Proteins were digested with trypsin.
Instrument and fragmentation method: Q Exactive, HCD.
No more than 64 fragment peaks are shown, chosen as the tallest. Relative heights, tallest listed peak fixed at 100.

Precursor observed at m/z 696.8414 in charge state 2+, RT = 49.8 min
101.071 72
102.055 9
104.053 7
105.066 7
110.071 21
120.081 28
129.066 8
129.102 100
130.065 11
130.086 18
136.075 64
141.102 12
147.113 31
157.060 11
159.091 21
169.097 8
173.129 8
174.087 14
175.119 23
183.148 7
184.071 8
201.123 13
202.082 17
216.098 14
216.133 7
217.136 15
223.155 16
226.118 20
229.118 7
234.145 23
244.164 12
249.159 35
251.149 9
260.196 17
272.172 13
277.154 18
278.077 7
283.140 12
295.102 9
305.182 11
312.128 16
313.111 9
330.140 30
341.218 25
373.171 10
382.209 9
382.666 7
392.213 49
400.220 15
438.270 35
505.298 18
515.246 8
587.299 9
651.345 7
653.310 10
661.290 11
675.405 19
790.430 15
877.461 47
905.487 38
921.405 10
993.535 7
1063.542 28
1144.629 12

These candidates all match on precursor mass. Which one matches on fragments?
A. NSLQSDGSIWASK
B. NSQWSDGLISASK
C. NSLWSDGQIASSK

Final answer: B, NSQWSDGLISASK.

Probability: 99%
Peak assignments: 101.071 [imm(Q)], 129.102 [y1-18], 130.086 [y1-17], 147.113 [y1], 159.091 [imm(W)], 174.087 [a2], 184.071 [b2-18], 202.082 [b2], 216.133 [y2-18], 234.145 [y2], 305.182 [y3], 312.128 [b3-18], 313.111 [b3-17], 330.140 [b3], 373.171 [int. SDGL], 392.213 [y4], 505.298 [y5], 587.299 [y11-18^2], 675.405 [y7], 790.430 [y8], 877.461 [y9], 1063.542 [y10]